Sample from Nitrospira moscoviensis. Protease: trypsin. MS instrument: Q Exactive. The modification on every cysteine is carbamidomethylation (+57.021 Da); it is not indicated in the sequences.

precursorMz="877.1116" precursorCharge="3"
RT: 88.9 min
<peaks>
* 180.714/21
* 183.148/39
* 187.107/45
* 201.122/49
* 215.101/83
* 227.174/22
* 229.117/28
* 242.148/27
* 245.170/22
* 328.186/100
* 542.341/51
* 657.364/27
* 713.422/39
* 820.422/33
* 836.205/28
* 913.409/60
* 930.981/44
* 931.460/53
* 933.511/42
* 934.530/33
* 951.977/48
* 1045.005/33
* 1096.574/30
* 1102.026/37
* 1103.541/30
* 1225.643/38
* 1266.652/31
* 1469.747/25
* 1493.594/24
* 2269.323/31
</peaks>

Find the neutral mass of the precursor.
A neutral mass of 2628.313 Da follows from (m/z − 1.00728) × 3.

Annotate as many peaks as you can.
328.186 -> b3, 215.101 -> b2, 542.341 -> y5, 201.122 -> y2-NH3, 951.977 -> y16++, 187.107 -> a2, 933.511 -> y8, 1102.026 -> y18++, 820.422 -> y7, 1045.005 -> y17++, 1096.574 -> y9, 229.117 -> internal-DL, 657.364 -> y6

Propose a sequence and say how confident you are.
VDLVNWSFSIDKEYLYDRAPAK, almost certain, 99%

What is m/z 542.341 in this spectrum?
You are looking at y5 at m/z 542.341, which corresponds to the last 5 residues (RAPAK), charge 1+.

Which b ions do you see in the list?
b2 and b3.

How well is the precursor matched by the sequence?
That is an error of -3.6 ppm, since the calculated m/z is 877.1147.

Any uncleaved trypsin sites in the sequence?
n = 2; after K12 and R18.